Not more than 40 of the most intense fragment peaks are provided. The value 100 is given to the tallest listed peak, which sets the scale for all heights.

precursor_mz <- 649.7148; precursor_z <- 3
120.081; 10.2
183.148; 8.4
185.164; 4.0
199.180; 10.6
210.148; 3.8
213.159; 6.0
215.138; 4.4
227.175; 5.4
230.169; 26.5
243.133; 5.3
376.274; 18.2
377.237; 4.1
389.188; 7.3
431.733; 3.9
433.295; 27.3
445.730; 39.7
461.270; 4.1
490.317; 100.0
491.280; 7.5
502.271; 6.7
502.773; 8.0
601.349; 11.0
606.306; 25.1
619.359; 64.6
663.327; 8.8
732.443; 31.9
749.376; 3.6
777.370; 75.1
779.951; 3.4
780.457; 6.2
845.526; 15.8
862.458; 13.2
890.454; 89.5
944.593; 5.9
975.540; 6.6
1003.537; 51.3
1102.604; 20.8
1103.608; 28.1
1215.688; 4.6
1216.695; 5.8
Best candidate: (tmt)-FNDGNLLVLLEGGK(tmt) 99%
Chemical formula: C83[13C]8H149N19[15N]2O25; Monoisotopic mass: 1946.1243 Da; Precursor error: -0.9 ppm; Protein match: Xaa-Pro dipeptidase (Dip-C, Q9VG79); Residues: 38-51; Organism: Drosophila melanogaster
Peaks accounted for:
120.081 imm(F)
185.164 int. LV-CO
199.180 int. LL-CO
213.159 int. LV
215.138 int. LE-CO
227.175 int. LL
230.169 whole tag
243.133 int. LE
376.274 y1
377.237 b1
433.295 y2
490.317 y3
491.280 b2
601.349 y4-H2O
606.306 b3
619.359 y4
663.327 b4
732.443 y5
749.376 a5
777.370 b5
845.526 y6
862.458 a6
890.454 b6
944.593 y7
975.540 a7
1003.537 b7
1102.604 b8
1103.608 b8+i
1215.688 b9
1216.695 b9+i

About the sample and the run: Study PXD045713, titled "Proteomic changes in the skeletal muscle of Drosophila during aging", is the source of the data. The material is from Drosophila melanogaster. Conditions of this sample: run type: fraction series; strain: w1118; material: thorax (skeletal muscle), male; mixed conditions: age 1 week and 8 weeks; fraction: 4. Protease for the digest: trypsin. The measurements used Orbitrap Fusion as the mass spectrometer and HCD for fragmentation.